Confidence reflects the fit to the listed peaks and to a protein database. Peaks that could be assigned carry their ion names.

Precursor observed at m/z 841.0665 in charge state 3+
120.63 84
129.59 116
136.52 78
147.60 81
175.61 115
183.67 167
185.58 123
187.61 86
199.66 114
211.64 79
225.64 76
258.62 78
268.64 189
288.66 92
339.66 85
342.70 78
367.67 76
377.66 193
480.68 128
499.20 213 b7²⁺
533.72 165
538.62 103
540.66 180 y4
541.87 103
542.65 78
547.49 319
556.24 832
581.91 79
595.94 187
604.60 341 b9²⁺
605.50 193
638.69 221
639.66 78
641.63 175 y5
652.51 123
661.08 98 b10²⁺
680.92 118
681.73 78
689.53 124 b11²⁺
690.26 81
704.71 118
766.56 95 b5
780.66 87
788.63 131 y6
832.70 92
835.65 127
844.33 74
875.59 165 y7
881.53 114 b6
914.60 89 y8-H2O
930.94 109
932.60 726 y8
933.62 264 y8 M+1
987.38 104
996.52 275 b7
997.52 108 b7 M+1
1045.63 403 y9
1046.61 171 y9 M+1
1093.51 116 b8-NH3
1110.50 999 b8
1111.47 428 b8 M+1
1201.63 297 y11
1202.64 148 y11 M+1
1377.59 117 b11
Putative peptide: (+26)-YRYEQDDNPLGVIGSFTYTEK (low)
Neutral mass: 2520.178 Da

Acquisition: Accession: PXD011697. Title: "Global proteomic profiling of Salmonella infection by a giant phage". Sample details: organism: Salmonella enterica serovar Typhimurium; material: cells; medium: M9CA medium with glucose. The peptides come from proteins digested with trypsin. The instrument in this experiment was Orbitrap Fusion Lumos. MS2 resolution: low (0.5 m/z tolerance).